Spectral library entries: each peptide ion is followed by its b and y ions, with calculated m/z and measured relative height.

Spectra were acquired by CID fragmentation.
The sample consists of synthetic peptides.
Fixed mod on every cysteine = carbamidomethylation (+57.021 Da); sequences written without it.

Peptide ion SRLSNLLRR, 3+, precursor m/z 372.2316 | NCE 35
[
784.4676 | 6% b7+
671.4311 | 17% y5+
671.3835 | 17% b6+
558.2994 | 51% b5+
557.3882 | 2% y4+
514.3278 | 1% y8++
470.7880 | 76% b8++
444.3041 | 22% y3+
444.2565 | 22% b4+
436.2773 | 100% y7++
392.7374 | 3% b7++
379.7352 | 17% y6++
357.2245 | 20% b3+
336.2192 | 8% y5++
336.1954 | 8% b6++
331.2201 | 16% y2+
279.6534 | 10% b5++
279.1977 | 10% y4++
244.1404 | 14% b2+
222.6557 | 6% y3++
222.6319 | 6% b4++
179.1159 | 1% b3++
175.1190 | 61% y1+
166.1137 | 1% y2++
]

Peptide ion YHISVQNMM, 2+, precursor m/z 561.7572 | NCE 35
[
973.4560 | 54% b8+
959.4437 | 1% y8+
842.4155 | 48% b7+
822.3848 | 8% y7+
728.3726 | 40% b6+
709.3008 | 4% y6+
622.2687 | 4% y5+
600.3140 | 23% b5+
523.2003 | 27% y4+
501.2456 | 7% b4+
487.2317 | 100% b8++
480.2255 | 1% y8++
421.7114 | 28% b7++
414.2136 | 13% b3+
395.1417 | 18% y3+
364.6899 | 1% b6++
301.1295 | 8% b2+
281.0988 | 17% y2+
251.1264 | 1% b4++
]

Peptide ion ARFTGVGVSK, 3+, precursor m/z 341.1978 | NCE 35
[
794.4407 | 1% y8+
788.4413 | 1% b8+
689.3729 | 1% b7+
647.3723 | 1% y7+
632.3515 | 19% b6+
546.3246 | 4% y6+
533.2831 | 24% b5+
489.3031 | 5% y5+
476.2616 | 3% b4+
438.2403 | 4% b9++
394.7243 | 5% b8++
390.2347 | 100% y4+
375.2139 | 1% b3+
345.1901 | 2% b7++
333.2133 | 28% y3+
324.1898 | 2% y7++
316.6794 | 64% b6++
273.6659 | 3% y6++
267.1452 | 3% b5++
245.1552 | 12% y5++
238.6344 | 2% b4++
234.1448 | 11% y2+
228.1455 | 1% b2+
195.6210 | 26% y4++
188.1106 | 1% b3++
167.1103 | 1% y3++
147.1128 | 2% y1+
117.5761 | 1% y2++
114.5764 | 1% b2++
]

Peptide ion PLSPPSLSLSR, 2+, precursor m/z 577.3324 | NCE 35
[
1056.6047 | 4% y10+
979.5459 | 1% b10+
943.5208 | 100% y9+
892.5139 | 1% b9+
856.4887 | 80% y8+
779.4298 | 1% b8+
759.4359 | 21% y7+
692.3978 | 1% b7+
662.3832 | 5% y6+
528.8060 | 1% y10++
492.2816 | 1% b5+
472.2640 | 38% y9++
462.2671 | 5% y4+
428.7480 | 71% y8++
395.2289 | 1% b4+
380.2216 | 4% y7++
375.2350 | 1% y3+
298.1761 | 32% b3+
262.1510 | 1% y2+
211.1441 | 20% b2+
175.1190 | 1% y1+
]

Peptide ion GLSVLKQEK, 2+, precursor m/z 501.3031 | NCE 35
[
855.4935 | 17% b8+
831.4935 | 45% y7+
744.4614 | 21% y6+
726.4509 | 8% b7+
645.3930 | 57% y5+
598.3923 | 2% b6+
532.3090 | 32% y4+
472.7924 | 4% y8++
470.2973 | 5% b5+
428.2504 | 1% b8++
416.2504 | 100% y7++
404.2140 | 10% y3+
372.7343 | 10% y6++
363.7291 | 1% b7++
357.2133 | 5% b4+
323.2001 | 3% y5++
299.6998 | 1% b6++
276.1554 | 3% y2+
266.6581 | 1% y4++
258.1448 | 13% b3+
171.1128 | 8% b2+
147.1128 | 2% y1+
]

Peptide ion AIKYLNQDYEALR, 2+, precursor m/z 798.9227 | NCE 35
[
1422.7263 | 3% b12+
1412.7168 | 3% y11+
1309.6423 | 2% b11+
1284.6219 | 61% y10+
1238.6052 | 6% b10+
1121.5586 | 55% y9+
1109.5626 | 2% b9+
1008.4745 | 58% y8+
946.4993 | 15% b8+
894.4316 | 20% y7+
831.4723 | 4% b7+
766.3730 | 23% y6+
763.4041 | 9% y12++
711.8668 | 2% b12++
706.8621 | 100% y11++
703.4138 | 5% b6+
655.3248 | 1% b11++
651.3461 | 23% y5+
642.8146 | 4% y10++
589.3708 | 17% b5+
561.2829 | 3% y9++
555.2849 | 3% b9++
488.2827 | 7% y4+
476.2867 | 24% b4+
447.7194 | 1% y7++
359.2401 | 6% y3+
313.2234 | 4% b3+
288.2030 | 1% y2+
]

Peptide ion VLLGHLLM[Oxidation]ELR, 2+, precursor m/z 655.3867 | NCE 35
[
1210.6976 | 1% y10+
1135.6544 | 11% b10+
1097.6135 | 31% y9+
1022.5703 | 26% b9+
984.5295 | 43% y8+
927.5081 | 26% y7+
893.5277 | 6% b8+
790.4492 | 49% y6+
746.4923 | 15% b7+
677.3651 | 43% y5+
633.4083 | 34% b6+
605.8525 | 27% y10++
568.3308 | 1% b10++
564.2810 | 17% y4+
549.3104 | 100% y9++
520.3242 | 21% b5+
511.7888 | 1% b9++
492.7684 | 37% y8++
464.2577 | 35% y7++
447.2675 | 1% b8++
417.2456 | 8% y3+
395.7282 | 1% y6++
383.2653 | 2% b4+
373.7498 | 1% b7++
326.2438 | 4% b3+
288.2030 | 31% y2+
260.6657 | 1% b5++
213.1598 | 9% b2+
]

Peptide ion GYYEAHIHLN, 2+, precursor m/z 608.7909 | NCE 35
[
1084.5210 | 4% b9+
996.4897 | 14% y8+
971.4370 | 29% b8+
834.3781 | 27% b7+
833.4265 | 22% y7+
721.2940 | 19% b6+
704.3839 | 29% y6+
633.3467 | 26% y5+
584.2351 | 5% b5+
580.2802 | 5% y9++
542.7642 | 100% b9++
513.1980 | 5% b4+
498.7485 | 54% y8++
496.2878 | 21% y4+
486.2221 | 48% b8++
417.6927 | 2% b7++
417.2169 | 2% y7++
384.1554 | 10% b3+
383.2037 | 19% y3+
361.1506 | 1% b6++
352.6956 | 2% y6++
317.1770 | 1% y5++
246.1448 | 8% y2+
221.0921 | 3% b2+
]

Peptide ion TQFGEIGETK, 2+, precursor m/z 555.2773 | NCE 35
[
1008.4996 | 1% y9+
963.4418 | 1% b9+
880.4411 | 100% y8+
862.3941 | 5% b8+
733.3727 | 31% y7+
733.3515 | 31% b7+
676.3512 | 7% y6+
676.3301 | 7% b6+
563.2460 | 2% b5+
547.3086 | 10% y5+
504.7535 | 3% y9++
440.7242 | 2% y8++
434.2245 | 10% y4+
434.2034 | 10% b4+
377.2031 | 12% y3+
377.1819 | 12% b3+
367.1900 | 1% y7++
338.6792 | 1% y6++
274.1579 | 1% y5++
248.1605 | 5% y2+
230.1135 | 38% b2+
]

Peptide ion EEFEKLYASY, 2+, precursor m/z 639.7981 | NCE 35
[
1097.5150 | 28% b9+
1020.5037 | 42% y8+
1010.4829 | 47% b8+
939.4458 | 50% b7+
873.4352 | 24% y7+
776.3825 | 15% b6+
744.3926 | 49% y6+
663.2985 | 8% b5+
616.2977 | 30% y5+
575.2768 | 2% y9++
549.2611 | 23% b9++
535.2035 | 16% b4+
510.7555 | 36% y8++
505.7451 | 2% b8++
503.2137 | 54% y4+
470.2266 | 1% b7++
437.2213 | 1% y7++
406.1609 | 4% b3+
340.1503 | 57% y3+
269.1132 | 100% y2+
259.0925 | 15% b2+
182.0812 | 14% y1+
]